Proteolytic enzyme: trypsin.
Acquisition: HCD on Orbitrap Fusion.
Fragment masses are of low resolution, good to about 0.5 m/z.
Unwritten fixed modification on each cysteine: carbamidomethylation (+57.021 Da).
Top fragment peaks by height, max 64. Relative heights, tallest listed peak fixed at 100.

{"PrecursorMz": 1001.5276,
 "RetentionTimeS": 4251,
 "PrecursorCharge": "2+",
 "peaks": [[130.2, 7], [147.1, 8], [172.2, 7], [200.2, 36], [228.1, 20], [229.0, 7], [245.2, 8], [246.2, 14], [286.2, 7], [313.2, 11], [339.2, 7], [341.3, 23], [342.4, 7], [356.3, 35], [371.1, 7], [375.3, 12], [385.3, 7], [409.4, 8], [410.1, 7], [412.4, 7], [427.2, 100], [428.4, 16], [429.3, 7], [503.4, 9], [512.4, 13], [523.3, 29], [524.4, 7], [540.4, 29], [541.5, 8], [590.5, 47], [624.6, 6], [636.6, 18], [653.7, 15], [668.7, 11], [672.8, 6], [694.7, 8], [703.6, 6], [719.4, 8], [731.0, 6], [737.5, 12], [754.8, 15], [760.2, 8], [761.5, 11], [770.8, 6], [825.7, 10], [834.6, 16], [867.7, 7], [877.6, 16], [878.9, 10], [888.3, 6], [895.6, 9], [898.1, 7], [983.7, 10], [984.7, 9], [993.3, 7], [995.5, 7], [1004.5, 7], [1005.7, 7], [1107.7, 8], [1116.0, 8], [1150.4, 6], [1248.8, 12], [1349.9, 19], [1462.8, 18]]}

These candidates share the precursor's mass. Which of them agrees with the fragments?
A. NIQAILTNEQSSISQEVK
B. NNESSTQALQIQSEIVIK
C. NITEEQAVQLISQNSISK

It's A: NIQAILTNEQSSISQEVK. b and y ions matched: 19 for A, 3 for B and 3 for C.

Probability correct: 99%
Fragment matches: {"147.1": "y1", "246.2": "y2", "375.3": "y3", "503.4": "y4", "590.5": "y5", "703.6": "y6", "877.6": "y8", "1248.8": "y11", "1349.9": "y12", "1462.8": "y13", "888.3": "y16++", "228.1": "b2", "356.3": "b3", "427.2": "b4", "540.4": "b5", "653.7": "b6", "754.8": "b7", "130.2": "y1-NH3", "339.2": "b3-NH3", "409.4": "b4-H2O", "523.3": "b5-NH3", "636.6": "b6-NH3", "737.5": "b7-NH3", "1107.7": "b10-H2O", "200.2": "a2", "512.4": "a5", "428.4": "b4 iso1", "524.4": "b5-NH3 iso1", "541.5": "b5 iso1"}